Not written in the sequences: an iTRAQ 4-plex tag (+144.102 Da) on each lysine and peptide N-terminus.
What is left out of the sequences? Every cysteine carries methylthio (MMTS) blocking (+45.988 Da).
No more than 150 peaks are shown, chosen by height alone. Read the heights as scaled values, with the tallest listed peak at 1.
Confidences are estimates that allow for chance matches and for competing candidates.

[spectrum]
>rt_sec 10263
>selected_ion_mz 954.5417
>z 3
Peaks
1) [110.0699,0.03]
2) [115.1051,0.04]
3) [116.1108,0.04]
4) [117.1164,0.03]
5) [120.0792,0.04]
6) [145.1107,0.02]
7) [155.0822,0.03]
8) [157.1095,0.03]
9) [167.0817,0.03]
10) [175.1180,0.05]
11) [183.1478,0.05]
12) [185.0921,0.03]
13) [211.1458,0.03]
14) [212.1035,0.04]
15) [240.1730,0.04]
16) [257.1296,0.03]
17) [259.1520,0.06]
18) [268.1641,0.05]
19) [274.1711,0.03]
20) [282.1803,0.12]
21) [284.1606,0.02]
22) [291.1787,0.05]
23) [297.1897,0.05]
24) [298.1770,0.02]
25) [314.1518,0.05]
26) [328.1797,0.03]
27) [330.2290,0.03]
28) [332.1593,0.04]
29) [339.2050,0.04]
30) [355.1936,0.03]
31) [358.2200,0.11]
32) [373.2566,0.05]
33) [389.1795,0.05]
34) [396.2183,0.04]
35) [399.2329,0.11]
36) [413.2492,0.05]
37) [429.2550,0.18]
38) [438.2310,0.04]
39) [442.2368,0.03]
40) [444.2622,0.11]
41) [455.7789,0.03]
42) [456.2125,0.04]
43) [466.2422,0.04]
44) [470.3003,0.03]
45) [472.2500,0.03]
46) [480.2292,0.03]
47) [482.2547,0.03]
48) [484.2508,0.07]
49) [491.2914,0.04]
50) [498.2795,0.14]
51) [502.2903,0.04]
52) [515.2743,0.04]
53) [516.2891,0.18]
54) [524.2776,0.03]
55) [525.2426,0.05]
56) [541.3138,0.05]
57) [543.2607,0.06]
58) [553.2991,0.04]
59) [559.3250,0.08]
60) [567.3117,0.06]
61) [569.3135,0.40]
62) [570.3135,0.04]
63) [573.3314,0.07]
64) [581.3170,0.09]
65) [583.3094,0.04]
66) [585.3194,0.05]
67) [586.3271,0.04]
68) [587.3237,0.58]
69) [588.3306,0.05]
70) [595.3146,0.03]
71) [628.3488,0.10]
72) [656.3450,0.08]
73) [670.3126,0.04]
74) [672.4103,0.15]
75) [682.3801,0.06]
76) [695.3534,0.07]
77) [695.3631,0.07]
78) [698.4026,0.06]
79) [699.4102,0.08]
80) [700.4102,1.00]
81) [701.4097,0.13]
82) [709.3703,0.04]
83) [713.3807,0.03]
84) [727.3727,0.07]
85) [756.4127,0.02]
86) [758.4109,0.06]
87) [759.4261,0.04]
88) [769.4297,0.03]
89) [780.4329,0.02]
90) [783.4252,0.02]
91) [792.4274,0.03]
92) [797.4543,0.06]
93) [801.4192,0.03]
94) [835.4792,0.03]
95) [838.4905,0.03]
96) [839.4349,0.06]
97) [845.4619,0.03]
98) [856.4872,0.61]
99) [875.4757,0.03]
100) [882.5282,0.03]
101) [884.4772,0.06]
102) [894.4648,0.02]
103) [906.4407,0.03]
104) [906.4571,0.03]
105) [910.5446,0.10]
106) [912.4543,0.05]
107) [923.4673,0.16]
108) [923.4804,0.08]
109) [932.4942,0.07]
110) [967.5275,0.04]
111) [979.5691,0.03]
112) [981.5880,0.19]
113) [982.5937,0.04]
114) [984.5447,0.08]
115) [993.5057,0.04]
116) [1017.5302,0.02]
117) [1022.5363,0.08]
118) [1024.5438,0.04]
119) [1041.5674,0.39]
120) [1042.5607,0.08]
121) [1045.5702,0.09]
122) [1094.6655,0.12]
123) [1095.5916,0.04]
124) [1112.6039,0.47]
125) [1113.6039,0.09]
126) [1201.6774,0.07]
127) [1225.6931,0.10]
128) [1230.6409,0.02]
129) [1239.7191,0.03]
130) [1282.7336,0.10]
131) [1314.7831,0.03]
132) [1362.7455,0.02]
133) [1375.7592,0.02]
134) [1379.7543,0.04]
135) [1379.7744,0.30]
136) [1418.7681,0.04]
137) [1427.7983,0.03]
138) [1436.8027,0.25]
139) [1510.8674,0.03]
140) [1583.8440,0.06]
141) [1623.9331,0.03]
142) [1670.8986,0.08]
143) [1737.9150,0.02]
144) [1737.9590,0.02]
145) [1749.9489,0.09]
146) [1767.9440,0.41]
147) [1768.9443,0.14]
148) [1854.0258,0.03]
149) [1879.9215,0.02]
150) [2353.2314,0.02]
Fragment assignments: 175.12 is y1, 373.26 is y3, 502.29 is y4, 573.33 is y5, 672.41 is y6, 759.43 is y7, 856.49 is y8, 984.54 is y9, 1041.57 is y10, 1112.60 is y11, 1225.69 is y12, 1282.73 is y13, 1379.75 is y14, 1436.80 is y15, 1583.84 is y16, 792.43 is y16^2, 1670.90 is y17, 1767.94 is y18, 884.48 is y18^2, 259.15 is b1, 358.22 is b2, 429.26 is b3, 516.29 is b4, 587.32 is b5, 700.41 is b6, 797.45 is b7, 910.54 is b8, 981.59 is b9, 1094.67 is b10, 157.11 is y1-H2O, 838.49 is y8-H2O, 967.53 is y9-NH3, 1024.54 is y10-NH3, 1095.59 is y11-NH3, 1362.75 is y14-NH3, 1418.77 is y15-H2O, 783.43 is y16-H2O^2, 1749.95 is y18-H2O, 875.48 is y18-H2O^2, 932.49 is y19-NH3^2, 498.28 is b4-H2O, 569.31 is b5-H2O, 780.43 is b7-NH3, 330.23 is a2, 155.08 is int. GP, 167.08 is int. PS-H2O, 183.15 is int. LP-CO, 185.09 is int. PS, 211.15 is int. LP, 212.10 is int. GPG, 268.16 is int. PGI, 282.18 is int. ALP, 284.16 is int. PSV, 298.18 is int. IPS, 314.15 is int. PSF-H2O, 332.16 is int. PSF, 339.21 is int. PGIA, 389.18 is int. PSFG, 583.31 is int. PSVAEV, 120.08 is imm. F, 145.11 is cleaved tag, 115.11 is reporter ion, 116.11 is reporter ion, 117.12 is reporter ion, 570.31 is b5-H2O iso1, 588.33 is b5 iso1, 701.41 is b6 iso1, 982.59 is b9 iso1, 1113.60 is y11 iso1, 1768.94 is y18 iso1
Match: NVASALPIAIPSFGPGIAGQPSVAEVVR
Estimated probability: 99%
Mods: only the fixed ones; Chemical formula: C127[13C]3H213N34[15N]O37; Error: +3.5 ppm; Share of listed intensity explained: 67%; Cleavages seen: 26 of 27; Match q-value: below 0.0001; Protein's organism: Acidithiobacillus ferrooxidans; Residues the ladder does not order: none

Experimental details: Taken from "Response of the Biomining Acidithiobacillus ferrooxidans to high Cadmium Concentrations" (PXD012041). The sample material stems from Acidithiobacillus ferrooxidans ATCC 53993. Sample details: strain: ATCC 53993; material: cells; itraq mix: control (114), adapted to 100 mM CdSO4 (115), 60 min shock in 75 mM CdSO4 (116). Digested with trypsin. What were the spectra measured on? TripleTOF 5600.